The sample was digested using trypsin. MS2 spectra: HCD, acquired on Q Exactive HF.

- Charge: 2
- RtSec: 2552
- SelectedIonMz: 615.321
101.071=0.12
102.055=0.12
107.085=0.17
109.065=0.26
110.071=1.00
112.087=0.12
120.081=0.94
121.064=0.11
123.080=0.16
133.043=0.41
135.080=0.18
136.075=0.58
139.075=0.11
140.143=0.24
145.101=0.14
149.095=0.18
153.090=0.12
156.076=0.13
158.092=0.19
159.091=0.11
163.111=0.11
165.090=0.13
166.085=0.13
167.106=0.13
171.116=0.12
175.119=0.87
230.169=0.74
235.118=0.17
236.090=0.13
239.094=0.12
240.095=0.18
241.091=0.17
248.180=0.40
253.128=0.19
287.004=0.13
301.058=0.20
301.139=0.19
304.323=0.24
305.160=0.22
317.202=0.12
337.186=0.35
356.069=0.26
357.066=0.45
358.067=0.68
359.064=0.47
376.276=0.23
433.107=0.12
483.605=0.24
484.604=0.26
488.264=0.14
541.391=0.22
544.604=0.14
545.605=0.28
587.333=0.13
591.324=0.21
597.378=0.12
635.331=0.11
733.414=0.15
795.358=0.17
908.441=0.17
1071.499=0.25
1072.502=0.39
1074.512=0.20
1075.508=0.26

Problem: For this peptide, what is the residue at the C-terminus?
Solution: It is arginine (R).

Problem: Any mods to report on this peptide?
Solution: Yes (a TMT 6/10/11-plex tag on the N-terminus and carbamidomethylation on C5).

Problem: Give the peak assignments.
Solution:
  120.08 F immonium
  175.12 y1
  230.17 cleaved tag
  133.04 C(cam) immonium
  305.16 y2-17
  158.09 y1-17
  795.36 b5
  908.44 b6
  488.26 b3
  112.09 R-17 immonium
  317.20 b1
  635.33 b4

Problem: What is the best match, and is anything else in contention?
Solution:
#1 [TMT6plex]-SGNFC[Carbamidomethyl]LFR | 99%